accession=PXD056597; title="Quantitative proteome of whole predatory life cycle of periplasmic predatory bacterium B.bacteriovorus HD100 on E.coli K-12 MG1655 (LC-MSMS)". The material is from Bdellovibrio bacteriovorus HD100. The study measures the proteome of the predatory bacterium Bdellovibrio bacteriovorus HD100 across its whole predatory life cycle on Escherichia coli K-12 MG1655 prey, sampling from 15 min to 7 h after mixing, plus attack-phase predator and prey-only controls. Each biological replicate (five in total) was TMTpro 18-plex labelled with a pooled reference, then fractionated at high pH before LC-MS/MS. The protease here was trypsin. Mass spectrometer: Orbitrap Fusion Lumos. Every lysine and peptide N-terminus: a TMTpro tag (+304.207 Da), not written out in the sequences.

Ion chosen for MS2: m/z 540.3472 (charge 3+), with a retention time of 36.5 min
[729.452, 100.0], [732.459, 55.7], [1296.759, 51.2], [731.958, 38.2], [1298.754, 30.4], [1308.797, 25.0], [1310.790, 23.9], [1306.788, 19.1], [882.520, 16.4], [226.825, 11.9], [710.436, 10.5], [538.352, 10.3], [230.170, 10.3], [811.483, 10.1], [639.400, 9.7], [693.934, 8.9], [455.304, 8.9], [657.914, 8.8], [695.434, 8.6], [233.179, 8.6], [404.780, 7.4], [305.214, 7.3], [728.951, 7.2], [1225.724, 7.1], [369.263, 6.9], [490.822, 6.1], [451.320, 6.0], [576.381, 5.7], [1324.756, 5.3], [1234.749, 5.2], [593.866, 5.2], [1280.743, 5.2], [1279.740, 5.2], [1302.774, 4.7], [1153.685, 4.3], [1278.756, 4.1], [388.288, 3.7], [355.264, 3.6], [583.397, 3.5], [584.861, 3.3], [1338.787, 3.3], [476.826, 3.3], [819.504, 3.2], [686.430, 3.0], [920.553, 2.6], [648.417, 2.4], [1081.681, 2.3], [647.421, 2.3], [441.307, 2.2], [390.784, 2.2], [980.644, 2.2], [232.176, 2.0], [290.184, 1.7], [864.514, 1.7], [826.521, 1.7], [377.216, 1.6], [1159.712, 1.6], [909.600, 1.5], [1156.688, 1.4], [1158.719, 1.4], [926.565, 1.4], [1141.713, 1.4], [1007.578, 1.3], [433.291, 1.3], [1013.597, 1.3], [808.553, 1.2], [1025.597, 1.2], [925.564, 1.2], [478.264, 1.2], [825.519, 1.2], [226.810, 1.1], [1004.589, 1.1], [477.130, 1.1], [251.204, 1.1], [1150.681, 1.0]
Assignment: KATATSK (confidence 99%)
Chemical formula: C53[13C]21H130N12[15N]6O20
Monoisotopic mass: 1618.0235 Da
Mass error: -2.3 ppm
Matched intensity: 18%
Protein's organism: Bdellovibrio bacteriovorus
Precursor neutral mass: 1618.020 Da
Order not fixed by the main ion series: none
Explained peaks:
ion	m/z
tag ion	305.214
b1(2+)	369.263
b2(2+)	404.780
y1	451.320
b3(2+)	455.304
b4(2+)	490.822
y2	538.352
b6(2+)	584.861
y3	639.400
y4	710.436
b2	808.553
y5	811.483
y6-H2O	864.514
y6	882.520
b3	909.600
b4	980.644
b5	1081.681